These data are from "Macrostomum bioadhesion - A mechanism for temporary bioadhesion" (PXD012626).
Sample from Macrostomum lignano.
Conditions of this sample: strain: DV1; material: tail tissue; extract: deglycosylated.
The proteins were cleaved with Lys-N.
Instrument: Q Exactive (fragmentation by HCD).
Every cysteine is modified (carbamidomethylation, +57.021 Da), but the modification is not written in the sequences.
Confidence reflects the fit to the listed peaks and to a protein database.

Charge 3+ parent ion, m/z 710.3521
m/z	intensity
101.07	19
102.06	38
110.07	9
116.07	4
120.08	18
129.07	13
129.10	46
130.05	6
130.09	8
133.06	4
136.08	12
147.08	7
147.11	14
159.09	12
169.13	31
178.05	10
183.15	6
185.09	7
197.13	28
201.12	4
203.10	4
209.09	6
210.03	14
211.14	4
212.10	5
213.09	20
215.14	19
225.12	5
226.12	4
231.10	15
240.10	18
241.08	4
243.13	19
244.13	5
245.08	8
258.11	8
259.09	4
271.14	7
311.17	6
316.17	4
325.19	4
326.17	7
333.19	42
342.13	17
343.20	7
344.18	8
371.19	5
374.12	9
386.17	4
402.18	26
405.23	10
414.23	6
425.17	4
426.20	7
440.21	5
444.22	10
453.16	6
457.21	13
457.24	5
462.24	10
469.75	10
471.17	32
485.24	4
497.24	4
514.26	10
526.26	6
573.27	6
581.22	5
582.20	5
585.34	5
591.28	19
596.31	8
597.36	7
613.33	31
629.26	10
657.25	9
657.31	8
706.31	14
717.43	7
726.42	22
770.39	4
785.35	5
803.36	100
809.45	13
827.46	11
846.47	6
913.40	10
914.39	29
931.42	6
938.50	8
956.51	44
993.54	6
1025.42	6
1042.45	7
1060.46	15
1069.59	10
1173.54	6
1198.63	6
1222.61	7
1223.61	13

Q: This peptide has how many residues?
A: Number of residues: 18.

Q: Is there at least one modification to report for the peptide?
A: No.

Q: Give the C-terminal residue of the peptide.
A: Lysine, K.

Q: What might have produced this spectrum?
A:
#1 KDVNGVLTELEQPDEEWK - confident

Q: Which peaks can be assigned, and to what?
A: y6 at 803.36, y1-H2O at 129.10, b9 at 956.51, y2 at 333.19, immonium E at 102.06, int(PDEE) at 471.17, b6 at 613.33, y7-NH3 at 914.39, int(LT-H2O) at 197.13, y6 2+ at 402.18, b7 at 726.42, int(PD) at 213.09, int(EL) at 243.13, y4 at 591.28, immonium Q at 101.07, int(LT) at 215.14, int(EQ-H2O) at 240.10, int(PDE) at 342.13, y8 at 1060.46, int(TE) at 231.10, y1 at 147.11, y5 at 706.31, b8-H2O at 809.45, y7-H2O 2+ at 457.21, immonium W at 159.09, b8 at 827.46, y7-H2O at 913.40, b8-H2O 2+ at 405.23, y3-H2O at 444.22, b5 at 514.26, b9-H2O 2+ at 469.75, y3 at 462.24, b10 at 1069.59, int(PDEEW) at 657.25, int(DEE) at 374.12, b6-NH3 at 596.31, int(DE) at 245.08, b9-H2O at 938.50, y1-NH3 at 130.09, int(EQ) at 258.11, int(LTE) at 344.18, b3-NH3 at 326.17, y8-H2O at 1042.45, int(VNG) at 271.14, b3 at 343.20, int(PD-CO) at 185.09, y4-H2O at 573.27, y7 at 931.42, y9 at 1173.54, b11 at 1198.63, b8 2+ at 414.23, a6 at 585.34, b2 at 244.13, int(LEQ) at 371.19, b4-NH3 at 440.21, y6-H2O at 785.35, int(EL-H2O) at 225.12, b4 at 457.24, int(EE-H2O) at 241.08, y2-NH3 at 316.17, int(TE-CO) at 203.10, b5-NH3 at 497.24, b3-H2O at 325.19, int(DVNG) at 386.17, int(EE) at 259.09, b2-H2O at 226.12

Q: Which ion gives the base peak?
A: The ion y6 gives the peak at m/z 803.36; it corresponds to the last 6 residues (PDEEWK), charge 1+.

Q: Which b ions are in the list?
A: b2, b3, b4, b5, b6, b7, b8, b9, b10 and b11.

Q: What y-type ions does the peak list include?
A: y1, y2, y3, y4, y5, y6, y7, y8 and y9.

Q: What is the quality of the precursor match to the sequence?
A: Computed m/z 710.3514, giving +1.0 ppm error.